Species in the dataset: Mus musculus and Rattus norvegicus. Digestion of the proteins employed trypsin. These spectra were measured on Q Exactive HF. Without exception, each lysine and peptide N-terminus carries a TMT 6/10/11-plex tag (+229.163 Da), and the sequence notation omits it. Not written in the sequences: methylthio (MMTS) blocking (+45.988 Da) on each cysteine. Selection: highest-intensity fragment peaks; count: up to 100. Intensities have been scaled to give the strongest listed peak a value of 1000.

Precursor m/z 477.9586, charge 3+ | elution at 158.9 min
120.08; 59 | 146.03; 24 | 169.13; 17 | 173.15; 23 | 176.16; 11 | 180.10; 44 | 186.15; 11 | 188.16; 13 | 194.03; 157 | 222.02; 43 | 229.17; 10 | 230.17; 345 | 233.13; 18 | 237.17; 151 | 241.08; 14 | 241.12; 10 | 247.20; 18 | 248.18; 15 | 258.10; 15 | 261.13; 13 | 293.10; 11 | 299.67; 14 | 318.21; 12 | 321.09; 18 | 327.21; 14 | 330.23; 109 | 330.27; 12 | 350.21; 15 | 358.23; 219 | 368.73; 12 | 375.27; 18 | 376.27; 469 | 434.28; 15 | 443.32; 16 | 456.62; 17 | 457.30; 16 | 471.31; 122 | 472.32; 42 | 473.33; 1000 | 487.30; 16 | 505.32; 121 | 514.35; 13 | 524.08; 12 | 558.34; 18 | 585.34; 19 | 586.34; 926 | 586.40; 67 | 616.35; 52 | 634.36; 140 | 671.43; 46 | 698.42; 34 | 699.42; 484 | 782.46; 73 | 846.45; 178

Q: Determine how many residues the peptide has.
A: Residue count: 8.

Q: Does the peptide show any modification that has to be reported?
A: Yes, modified as follows: oxidation on M5.

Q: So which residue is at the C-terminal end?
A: Lysine [K].

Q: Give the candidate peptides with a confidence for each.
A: QLDLM(ox)LPK, confident

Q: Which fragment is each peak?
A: cleaved tag at 230.17, internal LM(ox)-CO at 233.13, y2²⁺ at 237.17, internal LM(ox) at 261.13, a1 at 330.23, b1 at 358.23, y1 at 376.27, a2 at 443.32, precursor-CH4SO³⁺ at 456.62, b2 at 471.31, y2 at 473.33, a3 at 558.34, b3 at 586.34, y3 at 586.40, a4 at 671.43, b4 at 699.42, b5-CH4SO at 782.46, b5 at 846.45